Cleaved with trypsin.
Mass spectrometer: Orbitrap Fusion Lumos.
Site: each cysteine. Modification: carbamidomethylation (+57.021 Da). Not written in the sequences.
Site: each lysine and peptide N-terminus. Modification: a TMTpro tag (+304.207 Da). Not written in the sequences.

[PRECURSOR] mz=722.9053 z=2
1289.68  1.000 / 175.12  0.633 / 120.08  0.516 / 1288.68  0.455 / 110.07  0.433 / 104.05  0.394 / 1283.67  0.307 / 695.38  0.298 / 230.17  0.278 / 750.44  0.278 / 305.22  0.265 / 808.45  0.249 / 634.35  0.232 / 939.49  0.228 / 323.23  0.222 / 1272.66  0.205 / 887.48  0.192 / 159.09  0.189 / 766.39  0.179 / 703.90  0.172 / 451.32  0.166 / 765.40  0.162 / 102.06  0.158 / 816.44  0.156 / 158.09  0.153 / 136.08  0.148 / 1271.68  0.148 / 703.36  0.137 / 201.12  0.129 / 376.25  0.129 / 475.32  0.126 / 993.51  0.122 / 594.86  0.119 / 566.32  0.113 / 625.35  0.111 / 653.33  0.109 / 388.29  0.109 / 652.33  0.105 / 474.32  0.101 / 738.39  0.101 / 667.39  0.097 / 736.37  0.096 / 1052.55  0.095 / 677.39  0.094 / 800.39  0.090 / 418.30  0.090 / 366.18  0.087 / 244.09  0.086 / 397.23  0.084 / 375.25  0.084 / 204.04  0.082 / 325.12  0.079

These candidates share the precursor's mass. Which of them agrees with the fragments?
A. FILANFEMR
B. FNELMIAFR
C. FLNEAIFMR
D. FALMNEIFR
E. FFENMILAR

Answer B: FNELMIAFR.

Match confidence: near certain
Explained peaks:
102.06  imm E
104.05  imm M
120.08  imm F
158.09  y1-NH3
175.12  y1
305.22  whole tag
566.32  b2
695.38  b3
750.44  y6
808.45  b4
939.49  b5
993.51  y8